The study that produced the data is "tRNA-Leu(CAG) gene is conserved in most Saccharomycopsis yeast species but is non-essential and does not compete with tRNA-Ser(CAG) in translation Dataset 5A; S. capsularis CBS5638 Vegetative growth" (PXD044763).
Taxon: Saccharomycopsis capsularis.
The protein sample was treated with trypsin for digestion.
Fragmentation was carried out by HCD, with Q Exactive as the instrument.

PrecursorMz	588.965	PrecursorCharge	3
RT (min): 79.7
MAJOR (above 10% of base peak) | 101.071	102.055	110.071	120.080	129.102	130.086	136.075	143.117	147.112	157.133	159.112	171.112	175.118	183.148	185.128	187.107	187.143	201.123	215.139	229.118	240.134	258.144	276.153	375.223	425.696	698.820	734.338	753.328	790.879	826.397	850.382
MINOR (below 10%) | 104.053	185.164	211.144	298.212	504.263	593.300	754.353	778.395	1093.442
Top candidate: LAIAGNCRM[+15.9949]CLVEVEK [99%]
Calculated mass: 1763.8732 Da | Source protein: NADH-ubiquinone oxidoreductase 78 kDa subunit, mitochondrial (DASC09_024410, A0AAV5QKI3) | Location: 68-83 | Observed mass: 1763.873 Da
Fragment matches: a2 = 157.13, b2 = 185.13, y1-H2O = 129.10, y1 = 147.11, y13(2+) = 734.34, y2-H2O = 258.14, y14(2+) = 790.88, y1-NH3 = 130.09, y12(2+) = 698.82, y2 = 276.15, y15(2+) = 826.40, int(VE-CO) = 201.12, y3 = 375.22, int(VE) = 229.12, Imm-E = 102.06, y4 = 504.26, b3 = 298.21, Imm-M = 104.05